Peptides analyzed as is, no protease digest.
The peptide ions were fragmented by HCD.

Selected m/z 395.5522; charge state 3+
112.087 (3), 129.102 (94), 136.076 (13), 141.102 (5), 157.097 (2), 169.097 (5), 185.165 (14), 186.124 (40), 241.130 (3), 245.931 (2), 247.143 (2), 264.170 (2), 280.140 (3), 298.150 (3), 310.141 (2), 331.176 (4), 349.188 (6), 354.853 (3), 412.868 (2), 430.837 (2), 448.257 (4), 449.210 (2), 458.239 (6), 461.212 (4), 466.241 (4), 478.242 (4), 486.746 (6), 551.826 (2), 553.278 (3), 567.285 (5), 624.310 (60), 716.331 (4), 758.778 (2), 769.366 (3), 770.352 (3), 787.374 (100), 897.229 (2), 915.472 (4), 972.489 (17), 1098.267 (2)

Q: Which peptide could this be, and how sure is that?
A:
#1 IVGKYGTRYGA: 0.99

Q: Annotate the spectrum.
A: 112.087 is imm(R-NH3) | 129.102 is int. VG-CO | 136.076 is imm(Y) | 157.097 is int. VG | 185.165 is a2 | 186.124 is int. GK | 310.141 is y3 | 349.188 is int. GKY | 448.257 is int. VGKY | 449.210 is y4-NH3 | 458.239 is y8(2+) | 466.241 is y4 | 478.242 is y9-NH3(2+) | 486.746 is y9(2+) | 567.285 is y5 | 624.310 is y6 | 769.366 is y7-H2O | 770.352 is y7-NH3 | 787.374 is y7 | 915.472 is y8 | 972.489 is y9